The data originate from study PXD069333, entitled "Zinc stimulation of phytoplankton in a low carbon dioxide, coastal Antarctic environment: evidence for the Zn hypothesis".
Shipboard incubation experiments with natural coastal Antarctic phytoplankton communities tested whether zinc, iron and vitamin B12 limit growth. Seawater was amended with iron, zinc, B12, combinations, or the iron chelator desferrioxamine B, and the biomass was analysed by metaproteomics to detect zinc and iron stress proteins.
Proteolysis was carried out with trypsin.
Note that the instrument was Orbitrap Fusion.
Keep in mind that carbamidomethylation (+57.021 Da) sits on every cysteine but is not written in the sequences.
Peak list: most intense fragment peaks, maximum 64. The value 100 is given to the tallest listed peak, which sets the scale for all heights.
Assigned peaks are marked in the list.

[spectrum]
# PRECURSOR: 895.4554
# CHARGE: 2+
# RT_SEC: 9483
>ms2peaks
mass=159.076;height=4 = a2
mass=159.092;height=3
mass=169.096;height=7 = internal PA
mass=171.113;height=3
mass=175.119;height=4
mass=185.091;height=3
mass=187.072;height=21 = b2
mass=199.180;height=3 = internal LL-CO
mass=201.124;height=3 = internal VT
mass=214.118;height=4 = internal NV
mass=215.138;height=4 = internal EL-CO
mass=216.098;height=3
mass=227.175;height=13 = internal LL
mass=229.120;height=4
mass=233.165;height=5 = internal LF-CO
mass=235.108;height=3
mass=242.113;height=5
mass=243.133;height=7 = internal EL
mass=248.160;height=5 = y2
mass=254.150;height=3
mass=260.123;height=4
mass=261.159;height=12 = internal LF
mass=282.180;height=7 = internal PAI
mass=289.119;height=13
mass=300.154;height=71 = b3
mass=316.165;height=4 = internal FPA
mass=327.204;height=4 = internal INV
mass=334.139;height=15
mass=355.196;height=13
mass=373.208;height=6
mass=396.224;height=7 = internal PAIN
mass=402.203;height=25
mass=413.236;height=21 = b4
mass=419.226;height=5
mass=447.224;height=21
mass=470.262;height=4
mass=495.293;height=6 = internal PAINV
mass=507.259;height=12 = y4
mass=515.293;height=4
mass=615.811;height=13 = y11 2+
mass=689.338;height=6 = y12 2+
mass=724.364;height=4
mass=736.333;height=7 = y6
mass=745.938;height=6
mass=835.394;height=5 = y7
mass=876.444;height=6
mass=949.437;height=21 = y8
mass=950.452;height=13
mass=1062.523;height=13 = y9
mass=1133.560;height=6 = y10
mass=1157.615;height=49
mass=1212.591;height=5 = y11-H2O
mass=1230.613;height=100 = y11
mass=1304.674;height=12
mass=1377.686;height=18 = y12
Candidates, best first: {"GELLFPAINVNDCVTK": "90%"}
Monoisotopic mass: 1788.9080 Da; Mass error: -6.6 ppm; Backbone bonds with an ion: 11 of 15; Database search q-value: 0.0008; Stretches of unproven order: G1-E2, N11-D12, C13-V14, T15-K16